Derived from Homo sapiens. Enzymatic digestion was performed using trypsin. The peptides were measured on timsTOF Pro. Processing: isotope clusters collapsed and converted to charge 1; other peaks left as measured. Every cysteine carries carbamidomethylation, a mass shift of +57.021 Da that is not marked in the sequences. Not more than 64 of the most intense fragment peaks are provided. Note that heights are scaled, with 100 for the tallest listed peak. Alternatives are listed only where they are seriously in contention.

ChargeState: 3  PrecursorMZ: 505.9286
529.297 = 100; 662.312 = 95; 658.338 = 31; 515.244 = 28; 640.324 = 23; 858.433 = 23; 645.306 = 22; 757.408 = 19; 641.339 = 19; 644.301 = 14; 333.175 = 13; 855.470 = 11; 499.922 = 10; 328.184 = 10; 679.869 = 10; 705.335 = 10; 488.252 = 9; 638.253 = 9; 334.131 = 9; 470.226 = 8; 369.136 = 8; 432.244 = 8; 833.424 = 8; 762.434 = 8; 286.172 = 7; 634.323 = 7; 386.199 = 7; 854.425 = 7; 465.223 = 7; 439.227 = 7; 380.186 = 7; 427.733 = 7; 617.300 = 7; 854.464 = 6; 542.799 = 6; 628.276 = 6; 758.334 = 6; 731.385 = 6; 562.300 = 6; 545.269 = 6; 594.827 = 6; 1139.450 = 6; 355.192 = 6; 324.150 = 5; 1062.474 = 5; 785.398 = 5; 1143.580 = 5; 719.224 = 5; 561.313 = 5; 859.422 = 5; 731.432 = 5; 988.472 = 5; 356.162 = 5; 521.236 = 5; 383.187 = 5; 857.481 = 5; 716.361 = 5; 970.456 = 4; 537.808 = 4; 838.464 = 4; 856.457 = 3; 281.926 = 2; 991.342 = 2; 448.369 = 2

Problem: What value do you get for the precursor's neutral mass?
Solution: 1514.764 Da, which is the difference m/z − 1.00728 multiplied by 3.

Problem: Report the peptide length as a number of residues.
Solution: Residue count: 13.

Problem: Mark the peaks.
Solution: 333.175 -> y3 +GEK; 432.244 -> y4 +V; 529.297 -> y5 +P; 658.338 -> y6 +E; 757.408 -> y7 +V; 854.464 -> y8 +P; 427.733 -> y8++; 386.199 -> b3 +KEQ; 515.244 -> b4 +E; 662.312 -> b5 +F; 380.186 -> b6++ +P; 858.433 -> b7 +V; 640.324 -> y6-H2O; 644.301 -> b5-H2O; 970.456 -> b8-NH3; 499.922 -> p-H2O+++

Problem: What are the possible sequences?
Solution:
1. KEQEFPVEPVGEK, almost certain, 99%

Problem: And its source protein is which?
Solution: Rho-associated protein kinase 2 (ROCK2, O75116), residues 1240 to 1252.